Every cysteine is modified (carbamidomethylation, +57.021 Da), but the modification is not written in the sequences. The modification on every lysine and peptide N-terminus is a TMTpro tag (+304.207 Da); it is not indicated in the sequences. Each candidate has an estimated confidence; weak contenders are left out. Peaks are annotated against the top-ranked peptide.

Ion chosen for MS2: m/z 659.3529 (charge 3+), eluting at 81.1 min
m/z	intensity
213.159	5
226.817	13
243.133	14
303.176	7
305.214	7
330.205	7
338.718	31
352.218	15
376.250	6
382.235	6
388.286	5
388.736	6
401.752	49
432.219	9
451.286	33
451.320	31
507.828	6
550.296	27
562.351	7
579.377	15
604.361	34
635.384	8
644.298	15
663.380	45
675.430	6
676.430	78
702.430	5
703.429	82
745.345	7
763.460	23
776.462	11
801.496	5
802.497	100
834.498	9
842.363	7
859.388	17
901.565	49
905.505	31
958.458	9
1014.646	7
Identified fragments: 303.176: y(2) +QR | 432.219: y(3) +E | 644.298: y(5) +PD | 745.345: y(6) +T | 859.388: y(7) +N | 958.458: y(8) +V | 550.296: b(2) +MN | 663.380: b(3) +L | 776.462: b(4) +I | 905.505: b(5) +E | 842.363: y(7)-17 | 635.384: a(3) | 305.214: tag ion
Assignment: MNLIEIVNTPDEQR
Reliability: confident
Competing matches: none in contention
PTMs: only the fixed ones
Formula: C78[13C]7H143N21[15N]2O28S
Theoretical neutral mass: 1975.0369 Da
Matched intensity: 24%
Species: Bdellovibrio bacteriovorus
Measured neutral mass: 1975.037 Da
Order not shown by the fragments: M1-N2, P10-D11, Q13-R14
Probable co-eluting peptide: ALDVVVLEASPQK (3+, m/z 659.73): 451.320: y(1) | 579.377: y(2) | 604.361: b(3) | 676.430: y(3) | 703.429: b(4) | 763.460: y(4) | 802.497: b(5) | 834.498: y(5) | 901.565: b(6) | 1014.646: b(7)

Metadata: Biological source: Bdellovibrio bacteriovorus HD100. Sample details: strain: HD100 and K-12 MG1655; material: cell pellet; genotype: wild type; medium: Ca/HEPES buffer. Cleaved with trypsin. The peptides were measured on Orbitrap Fusion Lumos.